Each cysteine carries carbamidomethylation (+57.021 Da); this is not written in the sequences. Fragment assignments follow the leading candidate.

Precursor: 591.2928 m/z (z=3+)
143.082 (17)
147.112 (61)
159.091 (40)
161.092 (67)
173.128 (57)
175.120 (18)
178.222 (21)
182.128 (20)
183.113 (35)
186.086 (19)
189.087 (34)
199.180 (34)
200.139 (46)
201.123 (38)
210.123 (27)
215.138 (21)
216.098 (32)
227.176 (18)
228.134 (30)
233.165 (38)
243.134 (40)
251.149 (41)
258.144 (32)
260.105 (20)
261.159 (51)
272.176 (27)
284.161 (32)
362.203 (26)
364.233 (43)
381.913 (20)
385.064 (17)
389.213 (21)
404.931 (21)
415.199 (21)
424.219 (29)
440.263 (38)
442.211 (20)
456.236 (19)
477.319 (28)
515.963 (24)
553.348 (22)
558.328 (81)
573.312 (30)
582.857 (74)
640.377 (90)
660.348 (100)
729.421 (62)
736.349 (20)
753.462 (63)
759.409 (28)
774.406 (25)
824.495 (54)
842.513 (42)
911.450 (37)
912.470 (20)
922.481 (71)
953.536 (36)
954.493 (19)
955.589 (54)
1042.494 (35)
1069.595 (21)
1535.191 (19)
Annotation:
| m/z | ion |
|---|---|
| 147.11 | y1 |
| 159.09 | W immonium |
| 161.09 | a2 |
| 189.09 | b2 |
| 258.14 | y2-NH3 |
| 284.16 | b3-H2O |
| 362.20 | y3 |
| 456.24 | y8²⁺ |
| 558.33 | y5 |
| 774.41 | y7 |
| 911.45 | y8 |
| 1042.49 | y9 |
Interpretation: TSLELWMHTDPVSQK
Reliability: 0.99
Mods: none
Molecular formula: C78H122N20O25S
Explained intensity: 22%
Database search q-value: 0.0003
Species: Homo sapiens
Neutral mass: 1770.857 Da
Order not fixed by the main ion series: T1-S2, L3-W6, T9-D10, P11-V12, S13-Q14

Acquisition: The sample under study is from Homo sapiens. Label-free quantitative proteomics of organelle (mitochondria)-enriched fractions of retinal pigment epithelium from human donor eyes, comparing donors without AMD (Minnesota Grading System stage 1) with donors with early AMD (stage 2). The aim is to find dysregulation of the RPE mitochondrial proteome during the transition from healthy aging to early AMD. The sample: material: retinal pigment epithelium, organelle-enriched fraction; clinical group: no AMD (Minnesota Grading System stage 1). Proteins were proteolysed with trypsin. The experiment used Orbitrap Fusion Lumos as its mass spectrometer.